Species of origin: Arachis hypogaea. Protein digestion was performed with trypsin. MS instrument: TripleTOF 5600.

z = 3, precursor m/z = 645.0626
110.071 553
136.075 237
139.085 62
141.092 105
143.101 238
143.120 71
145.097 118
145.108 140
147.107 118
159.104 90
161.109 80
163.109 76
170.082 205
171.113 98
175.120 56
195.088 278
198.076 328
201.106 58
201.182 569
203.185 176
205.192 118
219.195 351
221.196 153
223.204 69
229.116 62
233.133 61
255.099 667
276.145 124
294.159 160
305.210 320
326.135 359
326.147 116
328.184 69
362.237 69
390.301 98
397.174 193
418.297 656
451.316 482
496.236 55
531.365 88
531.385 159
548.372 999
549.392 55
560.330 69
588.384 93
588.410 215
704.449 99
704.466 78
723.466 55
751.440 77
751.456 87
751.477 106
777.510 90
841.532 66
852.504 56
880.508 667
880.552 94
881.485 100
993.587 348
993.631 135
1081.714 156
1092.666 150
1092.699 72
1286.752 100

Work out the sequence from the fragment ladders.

A precursor at m/z 645.0626 with charge 3+ means a neutral mass of 1932.166 Da.

Reading the y ions from the C-terminus, with water plus a proton (19.018) as the start:
y1 451.316: +432.298 = K(+304.21)
y2 548.372: +97.056 = P
y? 704.466: +156.094 = a gap that may be R, or G + V (this step gives no order)
y? 841.532: +137.066 = H
Delta (MH+ - last y): 1091.64 = residues left unassigned

b series, N-terminal end first, starting from the mass of a proton (1.007):
b1 418.297: +417.290 = L/I with the terminal +304.21
b2 531.385: +113.088 = L/I
b3 588.410: +57.025 = G
b4 751.456: +163.046 = Y
b5 880.508: +129.052 = E
b6 993.587: +113.079 = L/I
b7 1092.666: +99.079 = V
b9 1286.752: +194.086 = a gap that may be G + H, or P + P (this step gives no order)
From the final b ion to the whole peptide (MH+ minus water): 628.41 = residues left unassigned

Across the two ladders, b 1286.752 to the complement of y 704.466: 57.04 = G
Across the two ladders, b 1286.752 to the complement of y 548.372: 99.06 = V

[iTRAQ8plex]-ILGYELVHGVPK[iTRAQ8plex] matches; calculated mass 1932.166 Da. The mass differences alone cannot distinguish L from I.

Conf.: 99%
Identified fragments:
451.32,y1
548.37,y2
704.47,y4
841.53,y5
418.30,b1
531.39,b2
588.41,b3
751.46,b4
880.51,b5
993.59,b6
1092.67,b7
1286.75,b9
390.30,a1
143.12,internal-LG-CO
171.11,internal-LG
195.09,internal-HG
294.16,internal-VHG
110.07,imm H
136.08,imm Y